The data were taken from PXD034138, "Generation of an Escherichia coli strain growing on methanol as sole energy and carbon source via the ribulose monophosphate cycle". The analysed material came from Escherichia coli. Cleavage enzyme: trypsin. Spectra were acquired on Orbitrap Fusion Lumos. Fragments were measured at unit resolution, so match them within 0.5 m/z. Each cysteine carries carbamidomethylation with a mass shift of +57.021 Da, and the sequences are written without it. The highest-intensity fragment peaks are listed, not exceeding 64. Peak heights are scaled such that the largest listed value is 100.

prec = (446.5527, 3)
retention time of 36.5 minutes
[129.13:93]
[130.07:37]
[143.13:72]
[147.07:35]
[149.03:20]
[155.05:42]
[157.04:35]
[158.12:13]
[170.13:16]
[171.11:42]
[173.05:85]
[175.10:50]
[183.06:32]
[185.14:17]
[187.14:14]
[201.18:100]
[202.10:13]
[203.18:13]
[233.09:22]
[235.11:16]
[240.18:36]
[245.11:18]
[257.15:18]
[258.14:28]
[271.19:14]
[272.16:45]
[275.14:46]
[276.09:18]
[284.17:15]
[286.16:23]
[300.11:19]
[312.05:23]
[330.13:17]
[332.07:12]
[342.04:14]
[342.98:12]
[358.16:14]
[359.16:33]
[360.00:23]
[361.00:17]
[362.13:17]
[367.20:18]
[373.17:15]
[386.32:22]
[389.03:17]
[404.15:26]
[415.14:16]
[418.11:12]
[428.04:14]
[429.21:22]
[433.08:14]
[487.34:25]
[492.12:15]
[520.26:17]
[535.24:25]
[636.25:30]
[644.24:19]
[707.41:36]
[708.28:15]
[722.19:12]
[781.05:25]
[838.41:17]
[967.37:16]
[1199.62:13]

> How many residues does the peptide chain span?
12 residues.

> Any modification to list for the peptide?
No.

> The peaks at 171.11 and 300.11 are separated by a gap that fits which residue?
Gap 129.00: glutamate (E), residue mass 129.04.

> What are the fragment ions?
- y1 +K, 147.07
- y2 +K, 275.14
- y3 +E, 404.15
- y4 +M, 535.24
- y5 +T, 636.25
- y6 +A, 707.41
- y7 +M, 838.41
- y8 +E, 967.37
- b2 +VA, 171.11
- b3 +E, 300.11
- y1-H2O, 129.13
- y2-H2O, 257.15
- y2-NH3, 258.14
- a2, 143.13
- a3, 272.16
- y6+i, 708.28

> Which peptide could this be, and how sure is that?
VAEAEMATMEKK (99%)

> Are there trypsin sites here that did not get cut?
1 found, after K11.